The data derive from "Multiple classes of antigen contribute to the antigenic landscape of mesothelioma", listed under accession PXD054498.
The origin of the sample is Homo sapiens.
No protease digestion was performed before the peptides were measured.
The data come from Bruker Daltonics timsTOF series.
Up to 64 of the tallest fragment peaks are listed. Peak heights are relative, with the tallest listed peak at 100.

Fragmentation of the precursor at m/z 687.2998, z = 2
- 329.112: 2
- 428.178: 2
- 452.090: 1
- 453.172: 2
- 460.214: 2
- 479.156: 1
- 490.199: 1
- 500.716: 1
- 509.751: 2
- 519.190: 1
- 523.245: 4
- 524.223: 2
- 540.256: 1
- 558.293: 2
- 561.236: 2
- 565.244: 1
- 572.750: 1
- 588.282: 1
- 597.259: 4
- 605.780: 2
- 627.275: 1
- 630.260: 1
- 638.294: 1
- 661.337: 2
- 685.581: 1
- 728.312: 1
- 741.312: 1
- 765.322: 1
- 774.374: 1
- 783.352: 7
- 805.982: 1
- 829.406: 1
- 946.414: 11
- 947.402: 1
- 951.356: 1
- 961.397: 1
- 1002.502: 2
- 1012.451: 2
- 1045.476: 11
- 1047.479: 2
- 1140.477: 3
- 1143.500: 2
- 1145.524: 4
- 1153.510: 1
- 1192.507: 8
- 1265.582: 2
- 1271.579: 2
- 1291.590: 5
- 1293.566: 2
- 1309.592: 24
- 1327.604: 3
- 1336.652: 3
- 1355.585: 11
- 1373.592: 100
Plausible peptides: {"TEMQRHYVM[Oxidation]Y": "99%"}
PTMs: oxidation on M9
Error: -3.9 ppm
Share of listed intensity explained: 60%
Cleavages seen: 8 of 9
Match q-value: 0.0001
Measured neutral mass: 1372.585 Da
Order taken from the database: T1-E2
Assignments:
1373.592 prec
1045.476 b8
946.414 b7
1192.507 b9
783.352 b6
523.245 b8^2+
1143.500 y8
1012.451 y7
329.112 y2
428.178 y3
490.199 b4
728.312 y5
765.322 b6-18
947.402 b7 13C